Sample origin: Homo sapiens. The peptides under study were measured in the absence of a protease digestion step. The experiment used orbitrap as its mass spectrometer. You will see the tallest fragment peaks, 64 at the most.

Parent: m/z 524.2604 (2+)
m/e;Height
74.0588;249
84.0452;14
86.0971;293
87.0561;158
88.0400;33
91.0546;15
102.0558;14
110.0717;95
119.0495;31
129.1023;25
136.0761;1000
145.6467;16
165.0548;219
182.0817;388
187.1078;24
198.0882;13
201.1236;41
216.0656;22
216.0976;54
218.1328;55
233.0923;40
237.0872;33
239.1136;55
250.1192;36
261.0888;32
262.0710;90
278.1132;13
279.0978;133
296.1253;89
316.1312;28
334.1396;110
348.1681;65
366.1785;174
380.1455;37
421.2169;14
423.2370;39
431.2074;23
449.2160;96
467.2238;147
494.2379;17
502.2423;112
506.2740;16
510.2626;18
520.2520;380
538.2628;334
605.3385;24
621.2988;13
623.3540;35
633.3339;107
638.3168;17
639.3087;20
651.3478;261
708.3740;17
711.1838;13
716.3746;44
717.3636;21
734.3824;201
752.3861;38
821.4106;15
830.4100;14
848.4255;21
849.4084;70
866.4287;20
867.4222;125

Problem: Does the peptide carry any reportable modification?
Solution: None to report.

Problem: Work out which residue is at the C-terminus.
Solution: Y (tyrosine).

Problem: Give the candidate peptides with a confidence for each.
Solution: EVHTALTNY - 0.99

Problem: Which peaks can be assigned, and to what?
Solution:
mz,ion
182.0817,y1
296.1253,y2
510.2626,y4
366.1785,b3
467.2238,b4
538.2628,b5
651.3478,b6
278.1132,y2-H2O
279.0978,y2-NH3
380.1455,y3-NH3
348.1681,b3-H2O
449.2160,b4-H2O
520.2520,b5-H2O
633.3339,b6-H2O
734.3824,b7-H2O
848.4255,b8-H2O
849.4084,b8-NH3
102.0558,a1
201.1236,a2
623.3540,a6
198.0882,int. TN-H2O
216.0976,int. TN
239.1136,int. HT
423.2370,int. HTAL
74.0588,immonium T
84.0452,immonium E-H2O
86.0971,immonium L/I
87.0561,immonium N
110.0717,immonium H
136.0761,immonium Y

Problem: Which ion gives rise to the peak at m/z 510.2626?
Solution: The ion at m/z 510.2626 is y4, corresponding to the last 4 residues (LTNY), charge 1+.

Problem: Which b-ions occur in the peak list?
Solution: b3, b4, b5 and b6.